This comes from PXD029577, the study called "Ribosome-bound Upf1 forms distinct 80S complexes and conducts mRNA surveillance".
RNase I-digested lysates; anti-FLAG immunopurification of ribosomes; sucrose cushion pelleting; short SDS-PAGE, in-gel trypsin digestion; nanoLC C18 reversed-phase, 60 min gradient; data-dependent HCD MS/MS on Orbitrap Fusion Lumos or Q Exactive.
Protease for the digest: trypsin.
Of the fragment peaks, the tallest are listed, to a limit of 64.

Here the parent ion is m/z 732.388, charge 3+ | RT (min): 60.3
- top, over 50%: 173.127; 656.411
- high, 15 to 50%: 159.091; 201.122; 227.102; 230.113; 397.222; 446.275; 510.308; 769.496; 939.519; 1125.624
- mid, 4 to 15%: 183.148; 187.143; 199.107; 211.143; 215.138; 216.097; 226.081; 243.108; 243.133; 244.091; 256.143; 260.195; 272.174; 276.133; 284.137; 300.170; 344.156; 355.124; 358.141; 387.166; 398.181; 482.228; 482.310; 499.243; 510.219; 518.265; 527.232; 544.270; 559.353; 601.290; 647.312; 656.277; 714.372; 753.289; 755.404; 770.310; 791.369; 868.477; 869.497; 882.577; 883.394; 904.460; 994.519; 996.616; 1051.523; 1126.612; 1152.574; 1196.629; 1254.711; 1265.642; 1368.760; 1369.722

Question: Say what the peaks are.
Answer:
m/z 260.195: y2 +LK
m/z 446.275: y3 +W
m/z 559.353: y4 +L
m/z 656.411: y5 +P
m/z 769.496: y6 +L
m/z 882.577: y7 +L
m/z 996.616: y8 +N
m/z 1254.711: y10 +EE
m/z 1368.760: y11 +N
m/z 201.122: b2 +SI
m/z 544.270: b5 +TQN
m/z 173.127: a2
m/z 344.156: internal TQN
m/z 397.222: internal PLW
m/z 398.181: internal NPW
m/z 510.308: internal LPLW
m/z 770.310: internal PWNEEN
m/z 159.091: imm W

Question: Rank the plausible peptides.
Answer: {"SITQNPWNEENLLPLWLK": 0.99}